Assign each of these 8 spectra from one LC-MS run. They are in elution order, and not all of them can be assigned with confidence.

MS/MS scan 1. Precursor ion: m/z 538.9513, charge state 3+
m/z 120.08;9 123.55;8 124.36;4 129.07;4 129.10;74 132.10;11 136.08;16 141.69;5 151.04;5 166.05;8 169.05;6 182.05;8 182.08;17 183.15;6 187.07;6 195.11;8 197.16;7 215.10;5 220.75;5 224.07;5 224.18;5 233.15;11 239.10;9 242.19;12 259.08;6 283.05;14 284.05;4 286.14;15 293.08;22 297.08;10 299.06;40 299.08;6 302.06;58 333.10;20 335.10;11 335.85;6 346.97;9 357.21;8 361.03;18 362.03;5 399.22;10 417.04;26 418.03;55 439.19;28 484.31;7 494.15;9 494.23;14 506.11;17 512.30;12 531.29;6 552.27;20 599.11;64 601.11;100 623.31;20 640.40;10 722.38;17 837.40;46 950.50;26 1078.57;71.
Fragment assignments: none
Candidates: none found
Observed mass: 1613.832 Da

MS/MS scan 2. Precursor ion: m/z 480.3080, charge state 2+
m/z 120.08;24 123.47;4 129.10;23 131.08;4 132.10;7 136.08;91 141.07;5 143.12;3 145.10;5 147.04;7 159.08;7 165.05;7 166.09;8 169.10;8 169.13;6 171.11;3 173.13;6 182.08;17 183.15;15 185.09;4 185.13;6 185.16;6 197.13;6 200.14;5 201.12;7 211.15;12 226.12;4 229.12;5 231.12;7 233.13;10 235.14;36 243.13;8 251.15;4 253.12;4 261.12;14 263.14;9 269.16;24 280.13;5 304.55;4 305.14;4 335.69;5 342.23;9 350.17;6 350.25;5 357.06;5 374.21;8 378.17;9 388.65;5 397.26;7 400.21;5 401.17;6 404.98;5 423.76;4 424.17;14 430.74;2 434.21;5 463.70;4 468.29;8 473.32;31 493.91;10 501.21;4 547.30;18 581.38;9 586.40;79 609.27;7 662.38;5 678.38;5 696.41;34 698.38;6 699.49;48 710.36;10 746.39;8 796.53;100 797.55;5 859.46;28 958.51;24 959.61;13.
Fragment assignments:
132.10,y1
473.32,y4
586.40,y5
699.49,y6
350.25,y6^2
796.53,y7
261.12,b2
374.21,b3
233.13,a2
959.61,parent
136.08,imm(Y)
Candidates: {"YPIIGKRL": "90%"}
Calculated mass: 958.5964 Da | Protein: ATP-binding cassette sub-family D member 2 (ABCD2, Q9UBJ2) | Species: Homo sapiens | Observed mass: 958.601 Da
Looks chimeric with: VYDIAKHL/2 at m/z 479.77, with b2 263.14, y2 269.16, b3 378.17, y3 397.26, y4 468.29, y5 581.38, y6 696.41, y7 859.46

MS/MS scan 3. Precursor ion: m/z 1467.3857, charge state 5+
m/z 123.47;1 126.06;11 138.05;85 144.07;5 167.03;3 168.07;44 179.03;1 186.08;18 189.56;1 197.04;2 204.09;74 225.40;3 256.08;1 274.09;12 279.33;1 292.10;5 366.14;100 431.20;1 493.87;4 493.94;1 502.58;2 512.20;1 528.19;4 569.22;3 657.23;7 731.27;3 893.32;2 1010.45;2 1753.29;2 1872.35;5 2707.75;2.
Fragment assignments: none
Candidates: not identified
Observed mass: 7331.892 Da

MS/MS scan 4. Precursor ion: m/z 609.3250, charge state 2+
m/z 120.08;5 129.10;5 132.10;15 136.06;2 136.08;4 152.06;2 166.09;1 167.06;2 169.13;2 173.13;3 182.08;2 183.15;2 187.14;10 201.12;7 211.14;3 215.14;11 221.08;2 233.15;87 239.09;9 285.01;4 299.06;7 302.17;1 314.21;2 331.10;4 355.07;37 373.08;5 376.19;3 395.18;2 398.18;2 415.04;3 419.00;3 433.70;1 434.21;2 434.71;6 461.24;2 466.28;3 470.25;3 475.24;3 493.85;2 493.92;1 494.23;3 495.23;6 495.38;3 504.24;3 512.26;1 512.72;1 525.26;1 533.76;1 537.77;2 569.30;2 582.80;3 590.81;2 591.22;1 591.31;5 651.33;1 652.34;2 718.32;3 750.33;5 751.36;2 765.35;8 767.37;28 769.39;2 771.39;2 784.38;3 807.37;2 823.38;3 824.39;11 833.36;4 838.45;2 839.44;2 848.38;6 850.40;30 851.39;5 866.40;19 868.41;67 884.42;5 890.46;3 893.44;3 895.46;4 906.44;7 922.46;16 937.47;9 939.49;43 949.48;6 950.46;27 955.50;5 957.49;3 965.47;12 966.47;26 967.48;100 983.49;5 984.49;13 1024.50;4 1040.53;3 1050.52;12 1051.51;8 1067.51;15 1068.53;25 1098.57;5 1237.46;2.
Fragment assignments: none
Candidates: none found
Observed mass: 1216.635 Da

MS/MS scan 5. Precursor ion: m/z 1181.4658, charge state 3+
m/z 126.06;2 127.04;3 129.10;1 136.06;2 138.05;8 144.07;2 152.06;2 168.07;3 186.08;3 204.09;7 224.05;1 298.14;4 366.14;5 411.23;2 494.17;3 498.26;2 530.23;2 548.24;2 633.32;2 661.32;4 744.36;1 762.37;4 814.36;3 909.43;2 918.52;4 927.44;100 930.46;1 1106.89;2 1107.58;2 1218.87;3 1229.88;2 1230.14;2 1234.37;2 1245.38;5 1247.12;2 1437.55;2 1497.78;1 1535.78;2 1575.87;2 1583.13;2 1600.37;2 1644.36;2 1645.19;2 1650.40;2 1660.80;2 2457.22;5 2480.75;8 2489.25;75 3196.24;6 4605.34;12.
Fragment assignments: none
Candidates: no peptide assigned
Observed mass: 3541.376 Da

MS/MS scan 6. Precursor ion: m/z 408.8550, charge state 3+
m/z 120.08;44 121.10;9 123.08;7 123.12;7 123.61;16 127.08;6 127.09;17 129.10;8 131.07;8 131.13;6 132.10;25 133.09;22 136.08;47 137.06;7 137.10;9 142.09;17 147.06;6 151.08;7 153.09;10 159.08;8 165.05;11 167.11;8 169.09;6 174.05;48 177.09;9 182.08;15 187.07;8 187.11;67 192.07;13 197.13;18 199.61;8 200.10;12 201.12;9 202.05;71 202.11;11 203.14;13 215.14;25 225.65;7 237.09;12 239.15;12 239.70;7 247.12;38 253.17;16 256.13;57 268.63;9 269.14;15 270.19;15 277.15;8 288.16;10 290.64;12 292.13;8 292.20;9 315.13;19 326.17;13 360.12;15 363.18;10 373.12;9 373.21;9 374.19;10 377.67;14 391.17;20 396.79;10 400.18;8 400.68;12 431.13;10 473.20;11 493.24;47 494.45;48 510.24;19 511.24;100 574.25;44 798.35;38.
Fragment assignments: none
Candidates: not identified
Observed mass: 1223.543 Da

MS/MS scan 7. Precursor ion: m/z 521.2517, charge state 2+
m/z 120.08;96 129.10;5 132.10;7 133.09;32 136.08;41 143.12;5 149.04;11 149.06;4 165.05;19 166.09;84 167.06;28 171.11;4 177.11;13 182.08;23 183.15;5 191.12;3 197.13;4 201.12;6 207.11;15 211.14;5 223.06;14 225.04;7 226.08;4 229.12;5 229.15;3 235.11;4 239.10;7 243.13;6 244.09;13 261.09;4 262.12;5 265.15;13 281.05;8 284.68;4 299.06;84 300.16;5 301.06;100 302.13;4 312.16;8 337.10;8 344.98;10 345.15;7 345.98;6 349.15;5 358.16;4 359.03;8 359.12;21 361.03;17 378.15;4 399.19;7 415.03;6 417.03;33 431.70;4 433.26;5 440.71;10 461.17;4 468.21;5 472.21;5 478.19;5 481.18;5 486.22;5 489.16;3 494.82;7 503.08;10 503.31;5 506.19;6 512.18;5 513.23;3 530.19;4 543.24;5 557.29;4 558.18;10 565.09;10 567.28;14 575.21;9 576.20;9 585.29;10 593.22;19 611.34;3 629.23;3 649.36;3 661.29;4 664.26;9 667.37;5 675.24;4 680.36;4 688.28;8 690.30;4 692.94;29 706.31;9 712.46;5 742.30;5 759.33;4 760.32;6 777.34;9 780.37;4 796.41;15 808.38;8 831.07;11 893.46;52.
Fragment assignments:
166.09,y1
265.15,y2
235.11,b2
349.15,b3
478.19,b4
593.22,b5
706.31,b6
777.34,b7
461.17,b4-NH3
575.21,b5-H2O
576.20,b5-NH3
759.33,b7-H2O
760.32,b7-NH3
207.11,a2
Candidates: {"SFNEDIAVF": "98%"}
Calculated mass: 1040.4815 Da | Observed mass: 1040.489 Da

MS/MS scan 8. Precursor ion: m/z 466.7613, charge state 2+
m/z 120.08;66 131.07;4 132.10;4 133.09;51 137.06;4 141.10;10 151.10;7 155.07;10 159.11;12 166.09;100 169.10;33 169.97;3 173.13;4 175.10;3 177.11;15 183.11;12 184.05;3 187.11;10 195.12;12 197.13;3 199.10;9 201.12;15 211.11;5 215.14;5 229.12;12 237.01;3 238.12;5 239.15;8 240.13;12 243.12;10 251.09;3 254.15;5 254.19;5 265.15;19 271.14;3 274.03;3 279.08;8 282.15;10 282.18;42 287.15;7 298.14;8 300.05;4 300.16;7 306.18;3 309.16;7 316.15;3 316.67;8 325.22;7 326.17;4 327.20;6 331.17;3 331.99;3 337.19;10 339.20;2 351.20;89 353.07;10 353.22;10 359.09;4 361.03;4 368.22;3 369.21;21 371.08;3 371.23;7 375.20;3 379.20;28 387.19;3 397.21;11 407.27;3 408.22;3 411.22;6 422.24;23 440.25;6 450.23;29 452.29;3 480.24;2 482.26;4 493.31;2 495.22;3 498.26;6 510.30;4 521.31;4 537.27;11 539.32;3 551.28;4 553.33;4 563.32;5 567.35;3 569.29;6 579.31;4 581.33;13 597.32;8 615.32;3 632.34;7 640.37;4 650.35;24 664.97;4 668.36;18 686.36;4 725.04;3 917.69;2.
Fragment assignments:
166.09,y1
265.15,y2
169.10,b2
240.13,b3
353.22,b4
452.29,b5
539.32,b6
668.36,b7
521.31,b6-H2O
650.35,b7-H2O
141.10,a2
325.22,a4
640.37,a7
298.14,VSE-H2O internal
316.15,VSE internal
371.23,ALVS internal
Candidates: {"PAALVSEVF": "98%"}
Calculated mass: 931.5015 Da | Protein: Neuronal PAS domain-containing protein 1 (NPAS1, Q99742) | Species: Homo sapiens | Observed mass: 931.508 Da

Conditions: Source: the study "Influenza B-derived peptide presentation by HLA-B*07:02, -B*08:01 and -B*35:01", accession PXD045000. The sample analysed here came from Homo sapiens. Conditions of this sample: strain: C1R.B*35:01; material: B-lymphoblastoid cells; genotype: transfected with HLA-B*35:01; treatment: uninfected; extract: HLA class I peptides immunopurified with W6/32 antibody; fraction: pool 8. Protease treatment was omitted before the peptides were measured. Instrument | Q Exactive.